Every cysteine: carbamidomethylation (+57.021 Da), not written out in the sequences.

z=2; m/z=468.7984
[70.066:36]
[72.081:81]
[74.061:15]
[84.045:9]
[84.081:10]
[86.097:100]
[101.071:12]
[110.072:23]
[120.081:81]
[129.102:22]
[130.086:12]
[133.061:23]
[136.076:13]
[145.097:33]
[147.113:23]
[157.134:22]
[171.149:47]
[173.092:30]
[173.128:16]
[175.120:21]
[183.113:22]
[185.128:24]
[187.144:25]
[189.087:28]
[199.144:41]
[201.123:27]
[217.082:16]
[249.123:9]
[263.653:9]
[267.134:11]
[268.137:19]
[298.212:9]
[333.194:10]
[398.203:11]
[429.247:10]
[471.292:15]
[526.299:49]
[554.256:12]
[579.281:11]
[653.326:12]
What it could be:
1) VVVLPPANK (confidence 99%)
Mods: none
Elemental formula: C44H77N11O11
Calculated monoisotopic mass: 935.5804 Da
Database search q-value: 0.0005
Protein: Calponin-homology (CH) domain-containing protein (fln-2, D0VWL6)
Position in protein: 1854-1862
Taxon: Caenorhabditis elegans
Neutral mass: 935.582 Da
Ions assigned:
70.066 imm. P
72.081 imm. V
84.081 imm. K-NH3
86.097 imm. L/I
129.102 y1-H2O
130.086 y1-NH3
147.113 y1
171.149 a2
199.144 b2
263.653 y5++
298.212 b3
429.247 y4
526.299 y5

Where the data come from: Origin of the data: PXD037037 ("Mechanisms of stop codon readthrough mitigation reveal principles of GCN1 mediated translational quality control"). The study covers Caenorhabditis elegans and Homo sapiens. Protease: trypsin. The instrument was Q Exactive HF, and the fragmentation method was HCD.